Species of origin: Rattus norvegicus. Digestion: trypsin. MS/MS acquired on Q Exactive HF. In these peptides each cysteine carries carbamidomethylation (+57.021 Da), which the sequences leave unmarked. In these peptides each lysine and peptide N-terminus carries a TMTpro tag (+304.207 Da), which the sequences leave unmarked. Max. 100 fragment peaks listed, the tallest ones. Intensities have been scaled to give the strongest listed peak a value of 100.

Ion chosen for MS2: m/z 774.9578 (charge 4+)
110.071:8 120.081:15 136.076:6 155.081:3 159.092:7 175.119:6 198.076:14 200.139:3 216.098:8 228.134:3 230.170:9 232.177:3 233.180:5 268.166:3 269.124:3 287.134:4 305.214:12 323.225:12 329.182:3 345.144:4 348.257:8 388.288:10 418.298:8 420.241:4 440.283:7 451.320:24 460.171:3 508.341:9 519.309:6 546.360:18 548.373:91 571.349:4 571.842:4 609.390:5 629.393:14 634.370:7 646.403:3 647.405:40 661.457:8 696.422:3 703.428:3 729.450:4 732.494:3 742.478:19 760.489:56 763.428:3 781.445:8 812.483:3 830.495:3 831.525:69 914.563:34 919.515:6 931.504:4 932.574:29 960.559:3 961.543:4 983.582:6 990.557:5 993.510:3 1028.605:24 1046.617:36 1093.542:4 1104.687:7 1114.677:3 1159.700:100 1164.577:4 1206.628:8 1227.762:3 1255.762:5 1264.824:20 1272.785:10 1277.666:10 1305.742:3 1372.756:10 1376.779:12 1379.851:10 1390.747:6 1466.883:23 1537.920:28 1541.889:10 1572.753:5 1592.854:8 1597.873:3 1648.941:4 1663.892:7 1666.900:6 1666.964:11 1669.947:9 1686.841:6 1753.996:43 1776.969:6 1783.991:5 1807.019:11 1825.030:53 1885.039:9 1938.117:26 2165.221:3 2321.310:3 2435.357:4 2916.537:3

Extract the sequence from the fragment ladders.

The precursor ion (m/z 774.9578, charge 4+) has a neutral mass of 3095.802 Da.

Reading from the C-terminal end, the y series starts at water plus a proton (19.018):
y1 451.320: +432.302 = K(+304.21)
y2 548.373: +97.053 = P
y3 661.457: +113.084 = L/I
y? 1264.824: +603.367 = a stretch that the mass alone does not identify
y? 1379.851: +115.027 = D
y? 1466.883: +87.032 = S
y? 1537.920: +71.037 = A
y? 1666.964: +129.044 = E
y? 1753.996: +87.032 = S
y? 1825.030: +71.034 = A
y? 1938.117: +113.087 = L/I
Delta (MH+ - last y): 1158.69 = a stretch that the mass alone does not identify

b series, N-terminal end first, starting from the mass of a proton (1.007):
b1 418.298: +417.291 = L/I with the terminal +304.21
b2 546.360: +128.062 = Q
b3 647.405: +101.045 = T
b4 760.489: +113.084 = L/I
b5 831.525: +71.036 = A
b6 932.574: +101.049 = T
b7 1046.617: +114.043 = N
b8 1159.700: +113.083 = L/I
b9 1272.785: +113.085 = L/I

These steps get as far as LQTLATNLLASEASD[gap 603.367]LPK, leaving the gaps open. I and L are not distinguished.

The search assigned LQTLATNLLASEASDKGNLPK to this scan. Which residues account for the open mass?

K[TMTpro]GN accounts for the 603.367 gap (calc. 603.367).
Its calculated mass is 3095.801 Da, and the precursor gives 3095.802.

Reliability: confident
Fragment annotation: 451.320 [y1] | 548.373 [y2] | 661.457 [y3] | 1264.824 [y6] | 1379.851 [y7] | 1466.883 [y8] | 1537.920 [y9] | 1666.964 [y10] | 1753.996 [y11] | 1825.030 [y12] | 1938.117 [y13] | 418.298 [b1] | 546.360 [b2] | 647.405 [b3] | 760.489 [b4] | 831.525 [b5] | 932.574 [b6] | 1046.617 [b7] | 1159.700 [b8] | 1272.785 [b9] | 1648.941 [y10-18] | 1807.019 [y12-18] | 960.559 [y13-18(2+)] | 629.393 [b3-18] | 742.478 [b4-18] | 914.563 [b6-18] | 1028.605 [b7-18] | 1255.762 [b9-17] | 1541.889 [b12-18] | 732.494 [a4] | 200.139 [internal-NL-28] | 216.098 [internal-TN] | 228.134 [internal-NL] | 269.124 [internal-ATN-18] | 287.134 [internal-ATN] | 329.182 [internal-TNL] | 305.214 [intact tag]